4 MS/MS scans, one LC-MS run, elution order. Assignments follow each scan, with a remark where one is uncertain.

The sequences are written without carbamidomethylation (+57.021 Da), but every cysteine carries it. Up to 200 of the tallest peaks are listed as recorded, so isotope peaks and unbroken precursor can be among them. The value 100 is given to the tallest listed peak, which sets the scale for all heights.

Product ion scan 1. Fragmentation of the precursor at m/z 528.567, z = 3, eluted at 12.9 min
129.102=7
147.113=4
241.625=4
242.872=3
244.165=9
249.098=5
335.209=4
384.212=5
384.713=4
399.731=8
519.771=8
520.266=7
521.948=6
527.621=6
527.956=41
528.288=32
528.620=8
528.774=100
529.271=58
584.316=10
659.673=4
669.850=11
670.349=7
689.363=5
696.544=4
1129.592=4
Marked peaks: none made
Best hit: no confident match
Observed mass: 1582.679 Da

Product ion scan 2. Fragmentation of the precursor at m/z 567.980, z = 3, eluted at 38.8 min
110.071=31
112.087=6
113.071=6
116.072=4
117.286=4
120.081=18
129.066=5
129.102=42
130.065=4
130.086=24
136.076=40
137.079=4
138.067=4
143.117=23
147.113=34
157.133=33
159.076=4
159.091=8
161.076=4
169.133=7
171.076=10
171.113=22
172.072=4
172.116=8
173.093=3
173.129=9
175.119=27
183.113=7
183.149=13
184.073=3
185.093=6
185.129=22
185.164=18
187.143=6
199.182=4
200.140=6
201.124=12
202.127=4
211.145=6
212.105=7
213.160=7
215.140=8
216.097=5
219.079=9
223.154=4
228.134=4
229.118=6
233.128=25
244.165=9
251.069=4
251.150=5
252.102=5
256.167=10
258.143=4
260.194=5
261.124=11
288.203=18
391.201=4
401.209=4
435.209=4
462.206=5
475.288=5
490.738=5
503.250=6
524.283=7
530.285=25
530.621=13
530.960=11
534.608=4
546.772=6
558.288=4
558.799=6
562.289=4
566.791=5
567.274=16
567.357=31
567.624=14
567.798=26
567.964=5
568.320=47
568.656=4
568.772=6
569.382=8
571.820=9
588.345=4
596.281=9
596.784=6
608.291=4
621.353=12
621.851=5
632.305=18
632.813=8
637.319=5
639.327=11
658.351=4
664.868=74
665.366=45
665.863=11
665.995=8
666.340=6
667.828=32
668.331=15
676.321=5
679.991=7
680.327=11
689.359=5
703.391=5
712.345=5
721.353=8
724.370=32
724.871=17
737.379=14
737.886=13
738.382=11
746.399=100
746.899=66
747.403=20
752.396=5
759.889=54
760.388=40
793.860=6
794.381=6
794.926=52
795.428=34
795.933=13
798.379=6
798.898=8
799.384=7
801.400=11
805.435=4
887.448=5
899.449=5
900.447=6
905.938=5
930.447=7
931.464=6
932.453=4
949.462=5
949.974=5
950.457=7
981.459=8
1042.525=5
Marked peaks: 175.12 -> y1, 288.20 -> y2, 571.82 -> y9++, 621.35 -> y10++, 664.87 -> y11++, 746.40 -> y12++, 794.93 -> y13++, 530.29 -> y13+++, 211.15 -> b2, 183.15 -> a2, 112.09 -> immonium R-NH3, 136.08 -> immonium Y, 137.08 -> immonium Y isotope, 530.62 -> y13+++ isotope, 530.96 -> y13+++ 2nd isotope, 621.85 -> y10++ isotope, 665.37 -> y11++ isotope, 665.86 -> y11++ 2nd isotope, 746.90 -> y12++ isotope, 747.40 -> y12++ 2nd isotope, 795.43 -> y13++ isotope, 795.93 -> y13++ 2nd isotope
Best hit: LPYSVVRNEQVEIR (confident)
Chemical formula: C75H124N22O23
Bond coverage: 7 of 13
Observed mass: 1700.918 Da

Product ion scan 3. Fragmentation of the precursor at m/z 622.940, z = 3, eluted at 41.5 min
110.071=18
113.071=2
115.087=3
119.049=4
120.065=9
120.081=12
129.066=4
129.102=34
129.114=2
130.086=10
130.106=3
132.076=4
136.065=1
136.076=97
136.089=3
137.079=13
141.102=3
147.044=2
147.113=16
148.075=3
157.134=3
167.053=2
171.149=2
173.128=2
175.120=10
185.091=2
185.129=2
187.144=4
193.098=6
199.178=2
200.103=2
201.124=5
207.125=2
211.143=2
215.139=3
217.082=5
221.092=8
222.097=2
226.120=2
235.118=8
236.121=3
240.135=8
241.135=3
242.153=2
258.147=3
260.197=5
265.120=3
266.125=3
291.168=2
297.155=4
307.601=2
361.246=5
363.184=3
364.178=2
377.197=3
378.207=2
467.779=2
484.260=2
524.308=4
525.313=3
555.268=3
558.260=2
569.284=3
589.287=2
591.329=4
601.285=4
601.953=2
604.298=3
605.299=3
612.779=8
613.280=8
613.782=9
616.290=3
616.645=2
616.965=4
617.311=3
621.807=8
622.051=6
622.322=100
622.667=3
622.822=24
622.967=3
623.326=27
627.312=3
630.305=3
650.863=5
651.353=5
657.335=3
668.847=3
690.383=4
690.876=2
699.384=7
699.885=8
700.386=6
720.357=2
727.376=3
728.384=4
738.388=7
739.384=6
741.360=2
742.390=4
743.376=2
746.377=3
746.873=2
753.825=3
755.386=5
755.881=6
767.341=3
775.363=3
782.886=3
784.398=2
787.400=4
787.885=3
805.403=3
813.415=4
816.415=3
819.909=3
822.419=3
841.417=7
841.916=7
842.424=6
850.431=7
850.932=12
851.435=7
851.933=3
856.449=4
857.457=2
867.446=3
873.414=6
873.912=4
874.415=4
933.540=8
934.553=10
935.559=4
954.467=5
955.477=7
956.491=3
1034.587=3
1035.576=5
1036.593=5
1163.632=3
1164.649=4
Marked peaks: none made
Best hit: no peptide assigned
Observed mass: 1865.798 Da

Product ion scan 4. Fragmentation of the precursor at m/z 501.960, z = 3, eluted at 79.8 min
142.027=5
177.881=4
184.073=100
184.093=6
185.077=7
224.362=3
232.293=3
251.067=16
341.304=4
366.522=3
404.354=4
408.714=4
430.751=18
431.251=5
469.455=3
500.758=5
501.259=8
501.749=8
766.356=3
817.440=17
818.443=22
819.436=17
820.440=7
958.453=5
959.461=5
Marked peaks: none made
Best hit: unidentified
Observed mass: 1502.858 Da

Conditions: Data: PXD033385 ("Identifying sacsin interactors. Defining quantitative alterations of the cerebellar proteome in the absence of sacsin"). The study's record names Homo sapiens and Mus musculus. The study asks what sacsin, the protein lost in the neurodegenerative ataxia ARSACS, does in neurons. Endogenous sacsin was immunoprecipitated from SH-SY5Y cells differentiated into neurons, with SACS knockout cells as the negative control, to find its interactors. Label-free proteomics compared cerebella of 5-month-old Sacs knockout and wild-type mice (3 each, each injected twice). Experimental condition: strain: C57BL/6; material: cerebellum; genotype: wild type; extract: whole tissue lysate (8 M urea); method: Orbitrap Exploris 480. Digestion of the proteins employed trypsin. Ions fragmented via HCD.